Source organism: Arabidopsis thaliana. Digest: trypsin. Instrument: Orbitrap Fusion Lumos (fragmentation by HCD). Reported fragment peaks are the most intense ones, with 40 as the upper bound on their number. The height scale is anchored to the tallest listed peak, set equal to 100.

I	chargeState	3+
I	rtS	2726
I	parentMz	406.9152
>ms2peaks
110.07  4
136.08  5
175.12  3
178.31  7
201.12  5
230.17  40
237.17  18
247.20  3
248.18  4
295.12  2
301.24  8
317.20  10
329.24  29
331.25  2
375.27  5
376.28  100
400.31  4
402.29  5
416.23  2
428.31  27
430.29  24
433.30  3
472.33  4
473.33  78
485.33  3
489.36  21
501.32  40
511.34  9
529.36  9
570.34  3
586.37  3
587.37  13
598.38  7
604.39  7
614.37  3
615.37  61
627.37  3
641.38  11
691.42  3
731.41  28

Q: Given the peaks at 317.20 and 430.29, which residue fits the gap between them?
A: The peaks are 113.09 apart, matching leucine or isoleucine (L/I) with residue mass 113.08.

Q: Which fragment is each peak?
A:
376.28 → y1 +K(+229.16)
473.33 → y2 +P
237.17 → y2(2+)
317.20 → b1 +(+229.16)-S
430.29 → b2 +L
501.32 → b3 +A
615.37 → b4 +N
402.29 → a2
587.37 → a4
230.17 → whole tag

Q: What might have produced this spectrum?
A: (+229.16)-SLANMPK(+229.16) (98%)

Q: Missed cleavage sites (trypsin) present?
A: Zero missed sites.

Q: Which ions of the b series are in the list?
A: b1, b2, b3 and b4.

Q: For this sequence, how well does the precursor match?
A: Computed m/z 406.9142, giving +2.5 ppm error.

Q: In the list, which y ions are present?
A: y1 and y2.